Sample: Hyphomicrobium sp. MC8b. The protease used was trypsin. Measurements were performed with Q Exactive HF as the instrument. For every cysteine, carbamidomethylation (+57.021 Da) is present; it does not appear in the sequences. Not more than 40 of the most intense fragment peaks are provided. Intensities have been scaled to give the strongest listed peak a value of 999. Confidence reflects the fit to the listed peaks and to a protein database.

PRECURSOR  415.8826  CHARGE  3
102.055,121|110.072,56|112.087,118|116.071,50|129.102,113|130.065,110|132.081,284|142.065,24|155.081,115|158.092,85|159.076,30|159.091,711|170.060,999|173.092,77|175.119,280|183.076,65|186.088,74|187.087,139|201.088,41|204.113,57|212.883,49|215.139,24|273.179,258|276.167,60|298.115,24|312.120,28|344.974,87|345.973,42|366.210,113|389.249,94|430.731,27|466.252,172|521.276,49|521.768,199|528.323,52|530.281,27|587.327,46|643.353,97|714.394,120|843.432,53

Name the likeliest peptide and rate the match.
WQAEADRLTR (high, 99%)

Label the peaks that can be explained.
* 102.055 = imm. E
* 112.087 = imm. R-NH3
* 158.092 = y1-NH3
* 159.091 = imm. W
* 173.092 = int(AE-CO)
* 175.119 = y1
* 183.076 = int(AE-H2O)
* 201.088 = int(AE)
* 215.139 = int(LT)
* 273.179 = y4++
* 276.167 = y2
* 298.115 = b2-NH3
* 366.210 = y6++
* 389.249 = y3
* 430.731 = y7++
* 466.252 = y8++
* 521.276 = y9-H2O++
* 521.768 = y9-NH3++
* 528.323 = y4-NH3
* 530.281 = y9++
* 643.353 = y5-NH3
* 714.394 = y6-NH3
* 843.432 = y7-NH3

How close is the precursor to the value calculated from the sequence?
Computed m/z 415.8827, giving -0.2 ppm error.

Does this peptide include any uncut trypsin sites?
1 skipped, after R7.